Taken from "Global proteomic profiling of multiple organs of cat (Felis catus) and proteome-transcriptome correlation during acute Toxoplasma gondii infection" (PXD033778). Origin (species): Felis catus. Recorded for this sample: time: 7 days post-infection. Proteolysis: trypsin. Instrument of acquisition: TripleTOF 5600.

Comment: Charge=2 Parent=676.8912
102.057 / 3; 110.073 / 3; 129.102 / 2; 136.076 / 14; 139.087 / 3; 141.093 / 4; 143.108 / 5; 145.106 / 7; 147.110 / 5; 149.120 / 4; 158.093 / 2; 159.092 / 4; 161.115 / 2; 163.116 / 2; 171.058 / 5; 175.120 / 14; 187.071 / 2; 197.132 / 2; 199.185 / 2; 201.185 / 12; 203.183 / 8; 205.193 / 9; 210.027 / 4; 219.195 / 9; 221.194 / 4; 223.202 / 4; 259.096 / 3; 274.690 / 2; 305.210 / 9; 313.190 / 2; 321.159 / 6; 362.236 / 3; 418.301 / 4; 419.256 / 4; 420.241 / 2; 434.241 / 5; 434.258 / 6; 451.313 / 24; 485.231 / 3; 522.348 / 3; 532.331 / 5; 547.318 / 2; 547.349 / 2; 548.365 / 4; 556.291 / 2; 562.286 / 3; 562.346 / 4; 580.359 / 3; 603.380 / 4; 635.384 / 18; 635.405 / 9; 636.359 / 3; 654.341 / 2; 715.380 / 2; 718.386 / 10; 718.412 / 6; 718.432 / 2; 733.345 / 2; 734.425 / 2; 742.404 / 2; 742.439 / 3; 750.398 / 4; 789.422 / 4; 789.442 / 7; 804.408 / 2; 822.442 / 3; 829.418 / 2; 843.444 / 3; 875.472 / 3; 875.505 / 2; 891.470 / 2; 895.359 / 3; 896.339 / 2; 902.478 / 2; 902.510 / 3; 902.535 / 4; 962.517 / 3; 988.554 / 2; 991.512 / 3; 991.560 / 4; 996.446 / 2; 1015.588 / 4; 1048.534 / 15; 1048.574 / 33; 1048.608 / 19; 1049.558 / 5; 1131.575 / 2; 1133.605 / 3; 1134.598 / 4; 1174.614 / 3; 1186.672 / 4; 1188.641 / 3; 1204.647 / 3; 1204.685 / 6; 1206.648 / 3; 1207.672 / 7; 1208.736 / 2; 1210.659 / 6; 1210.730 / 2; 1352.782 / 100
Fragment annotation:
y1: 175.12
y5: 635.38
y9: 991.56
b1: 362.24
b2: 419.26
b3: 532.33
b4: 603.38
b5: 718.41
b6: 789.44
b7: 902.54
y1-NH3: 158.09
y2-NH3: 321.16
y3-NH3: 434.24
y4-NH3: 547.32
precursor: 1352.78
imm(Y): 136.08
Putative peptide: [iTRAQ8plex]-GGIADALLYR [almost certain]
PTMs: an iTRAQ 8-plex tag on the N-terminus
Molecular formula: C54[13C]7H101N16[15N]O17
Mass error: -6.5 ppm
Bond coverage: 8 of 9
Source protein: Cytochrome c oxidase subunit 7A2, mitochondrial (A0ABI7XI52)
Protein positions: 17-26
Organism: Felis catus
Observed mass: 1351.768 Da
Residues the ladder does not order: L8-Y9